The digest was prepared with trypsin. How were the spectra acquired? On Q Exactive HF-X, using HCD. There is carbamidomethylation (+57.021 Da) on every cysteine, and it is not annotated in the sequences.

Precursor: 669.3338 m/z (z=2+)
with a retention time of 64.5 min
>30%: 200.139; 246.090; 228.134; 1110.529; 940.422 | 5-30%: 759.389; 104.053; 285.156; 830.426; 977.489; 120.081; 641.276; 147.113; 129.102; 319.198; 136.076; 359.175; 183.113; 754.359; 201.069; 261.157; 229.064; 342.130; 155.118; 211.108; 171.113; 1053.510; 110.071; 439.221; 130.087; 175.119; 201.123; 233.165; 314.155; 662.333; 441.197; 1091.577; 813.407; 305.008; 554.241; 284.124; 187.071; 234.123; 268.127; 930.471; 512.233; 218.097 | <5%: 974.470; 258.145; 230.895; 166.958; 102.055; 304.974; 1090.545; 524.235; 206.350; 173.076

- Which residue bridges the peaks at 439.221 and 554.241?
  Peak-to-peak difference 115.020; matches aspartate (D), residue mass 115.027.

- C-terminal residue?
  Lysine, K.

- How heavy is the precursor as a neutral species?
  M = (m/z − 1.00728) × 2 = 1336.653 Da.

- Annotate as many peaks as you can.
  147.113 = y1 | 439.221 = y3 | 554.241 = y4 | 641.276 = y5 | 754.359 = y6 | 940.422 = y8 | 1053.510 = y9 | 1110.529 = y10 | 228.134 = b2 | 285.156 = b3 | 129.102 = y1-18 | 130.087 = y1-17 | 258.145 = y2-18 | 211.108 = b2-17 | 268.127 = b3-17 | 200.139 = a2 | 171.113 = int LG | 183.113 = int LS-18 | 187.071 = int GE | 201.123 = int LS | 102.055 = immonium E | 136.076 = immonium Y

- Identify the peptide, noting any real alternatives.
  NLGLGELSDYEK
Certainty: secure, 99%
Probably co-isolated: MNIFAPDEVTAK/2 at m/z 668.34, with 246.090 = b2 | 319.198 = y3 | 359.175 = b3 | 662.333 = y6 | 759.389 = y7 | 830.426 = y8 | 977.489 = y9